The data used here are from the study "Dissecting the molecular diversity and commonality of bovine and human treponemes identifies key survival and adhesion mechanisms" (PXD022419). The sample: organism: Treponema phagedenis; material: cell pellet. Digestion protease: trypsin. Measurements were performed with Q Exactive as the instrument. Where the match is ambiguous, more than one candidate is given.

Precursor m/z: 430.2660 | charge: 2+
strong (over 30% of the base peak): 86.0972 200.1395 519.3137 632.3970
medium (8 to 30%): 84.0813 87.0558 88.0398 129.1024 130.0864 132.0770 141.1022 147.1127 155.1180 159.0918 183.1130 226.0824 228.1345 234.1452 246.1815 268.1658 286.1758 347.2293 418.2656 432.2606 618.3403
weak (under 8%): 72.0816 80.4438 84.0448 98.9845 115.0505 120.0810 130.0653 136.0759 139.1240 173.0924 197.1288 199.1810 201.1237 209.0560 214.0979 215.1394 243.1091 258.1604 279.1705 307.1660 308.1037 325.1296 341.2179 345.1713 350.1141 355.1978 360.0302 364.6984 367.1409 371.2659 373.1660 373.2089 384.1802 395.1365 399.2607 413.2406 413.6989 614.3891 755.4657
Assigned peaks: 200.1395: a2, 86.0972: imm. L/I, 632.3970: y6, 519.3137: y5, 147.1127: y1, 234.1452: y2, 268.1658: ITA-H2O internal, 129.1024: y1-H2O, 87.0558: a1, 418.2656: y4, 130.0864: y1-NH3, 347.2293: y3, 286.1758: ITA internal, 84.0813: imm. K-NH3, 228.1345: b2, 197.1288: IT-H2O internal, 341.2179: b3, 399.2607: IITA internal, 614.3891: y6-H2O, 173.0924: TA internal, 215.1394: IT internal, 201.1237: y4-NH3++, 373.2089: TALS internal
Candidate peptides:
1) NIITALSK 0.99
Molecular formula: C38H70N10O12
Calculated mass: 858.5175 Da
Mass error: -0.0 ppm
Explained intensity: 65%
Backbone bonds with an ion: 6 of 7